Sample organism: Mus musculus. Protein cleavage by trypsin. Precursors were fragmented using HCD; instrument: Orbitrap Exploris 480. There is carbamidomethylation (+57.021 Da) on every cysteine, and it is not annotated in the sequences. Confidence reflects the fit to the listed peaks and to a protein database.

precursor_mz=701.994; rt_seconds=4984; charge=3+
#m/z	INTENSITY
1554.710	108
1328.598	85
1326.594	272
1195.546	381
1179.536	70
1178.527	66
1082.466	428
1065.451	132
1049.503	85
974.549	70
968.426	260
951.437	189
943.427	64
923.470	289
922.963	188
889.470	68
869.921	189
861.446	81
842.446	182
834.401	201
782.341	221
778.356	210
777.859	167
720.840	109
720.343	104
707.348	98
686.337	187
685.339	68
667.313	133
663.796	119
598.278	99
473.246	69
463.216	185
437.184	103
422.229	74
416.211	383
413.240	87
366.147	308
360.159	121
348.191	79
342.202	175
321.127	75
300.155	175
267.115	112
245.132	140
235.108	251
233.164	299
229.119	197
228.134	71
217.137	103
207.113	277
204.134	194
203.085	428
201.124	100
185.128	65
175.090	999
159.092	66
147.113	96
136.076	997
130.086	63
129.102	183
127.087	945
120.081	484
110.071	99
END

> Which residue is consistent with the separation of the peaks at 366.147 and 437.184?
The observed gap, 71.037, agrees with the residue mass of alanine (A), 71.037.

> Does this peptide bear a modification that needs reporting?
No.

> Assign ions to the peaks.
y(1)	147.11
y(2)	204.13
y(4)	416.21
y(6)	667.31
y(7)	782.34
y(8)	968.43
y(9)	1082.47
y(10)	1195.55
y(10)++	598.28
y(11)	1326.59
y(11)++	663.80
y(12)++	720.34
y(13)	1554.71
y(13)++	777.86
y(14)++	834.40
y(15)++	869.92
y(16)++	951.44
b(2)	203.09
b(3)	366.15
b(4)	437.18
y(1)-H2O	129.10
y(1)-NH3	130.09
y(9)-NH3	1065.45
y(10)-NH3	1178.53
a(2)	175.09
AI internal	185.13
ID-CO internal	201.12
YA-CO internal	207.11
LM-CO internal	217.14
LN internal	228.13
ID internal	229.12
YA internal	235.11
LM internal	245.13
AID internal	300.16
IDL internal	342.20
YAI internal	348.19
DLM internal	360.16
AIDL internal	413.24
YAID internal	463.22
IDLM internal	473.25
H immonium	110.07
Y immonium	136.08
W immonium	159.09
y(12)++ M+1	720.84
y(13)++ M+1	778.36
y(10)-NH3 M+1	1179.54

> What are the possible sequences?
AMYAIDLMLNWDNHPDGK
Estimated probability: 99%

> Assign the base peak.
The peak at m/z 175.090 is the ion a(2), which here means the first 2 residues (AM), charge 1+, minus CO.

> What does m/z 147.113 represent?
The ion observed at m/z 147.113 is y(1). It represents the last residue (K), charge 1+.

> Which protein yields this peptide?
Tubulin--tyrosine ligase-like protein 12 (Ttll12, Q3UDE2), residues 574 to 591.